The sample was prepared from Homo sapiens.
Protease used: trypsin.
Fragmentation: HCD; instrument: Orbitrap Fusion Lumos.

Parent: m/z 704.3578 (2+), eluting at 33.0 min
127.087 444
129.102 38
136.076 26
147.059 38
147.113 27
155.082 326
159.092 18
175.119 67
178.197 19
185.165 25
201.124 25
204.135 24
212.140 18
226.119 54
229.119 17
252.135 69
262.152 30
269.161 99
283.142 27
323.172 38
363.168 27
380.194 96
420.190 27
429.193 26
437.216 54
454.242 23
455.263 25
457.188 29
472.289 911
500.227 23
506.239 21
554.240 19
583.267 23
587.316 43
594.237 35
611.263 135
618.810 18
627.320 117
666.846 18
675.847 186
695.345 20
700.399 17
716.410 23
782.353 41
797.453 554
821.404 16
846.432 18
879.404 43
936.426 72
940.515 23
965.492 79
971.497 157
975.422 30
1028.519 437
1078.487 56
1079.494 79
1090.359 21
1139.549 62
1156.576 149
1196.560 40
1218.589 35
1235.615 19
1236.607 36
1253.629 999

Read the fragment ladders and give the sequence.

The precursor is at m/z 704.3578, its charge is 2+, and its neutral mass is 1406.701 Da.

y ladder, read from the C-terminal end, beginning with water plus a proton (19.018):
y1 175.119: +156.101 = R
y2 262.152: +87.033 = S
y4 472.289: +210.137 = possibly L/I + P
y5 587.316: +115.027 = D
y6 700.399: +113.083 = L/I
y7 797.453: +97.054 = P
y? 971.497: +174.044 = residues not identified by this step
y? 1028.519: +57.022 = G
y? 1156.576: +128.057 = Q
y? 1253.629: +97.053 = P
From the last y ion to the intact peptide (MH+): 154.08 = possibly G + P

b series read N-terminus first; origin at a proton (1.007):
b2 155.082: +154.075 = possibly G + P
b3 252.135: +97.053 = P
b4 380.194: +128.059 = Q
b5 437.216: +57.022 = G
b? 611.263: +174.047 = tentatively S + S
b? 821.404: +210.141 = possibly L/I + P
b? 936.426: +115.022 = D

Result: [154.075]PQG[174.047]PLD[210.137]SR, incomplete where a mass is shown. L stands for leucine or isoleucine, which have the same mass.

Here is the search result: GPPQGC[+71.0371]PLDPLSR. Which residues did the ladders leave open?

Gap 154.075 -> GP (154.074)
Gap 174.047 -> C[+71.0371] (174.046)
Gap 210.137 -> PL (210.137)
Peptide mass: 1406.698 Da (calculated).

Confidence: 0.90
Annotated peaks: 175.119: y1; 262.152: y2; 472.289: y4; 587.316: y5; 700.399: y6; 797.453: y7; 971.497: y8; 1028.519: y9; 1156.576: y10; 1253.629: y11; 627.320: y11 2+; 675.847: y12 2+; 155.082: b2; 252.135: b3; 380.194: b4; 437.216: b5; 611.263: b6; 821.404: b8; 936.426: b9; 455.263: y4-NH3; 1139.549: y10-NH3; 1235.615: y11-H2O; 1236.607: y11-NH3; 618.810: y11-NH3 2+; 666.846: y12-H2O 2+; 363.168: b4-NH3; 420.190: b5-NH3; 594.237: b6-NH3; 127.087: a2; 583.267: a6; 201.124: int. LS; 226.119: int. PQ; 229.119: int. LD; 283.142: int. PQG; 323.172: int. PPQ; 457.188: int. PQGC[+71.0371]; 554.240: int. PPQGC[+71.0371]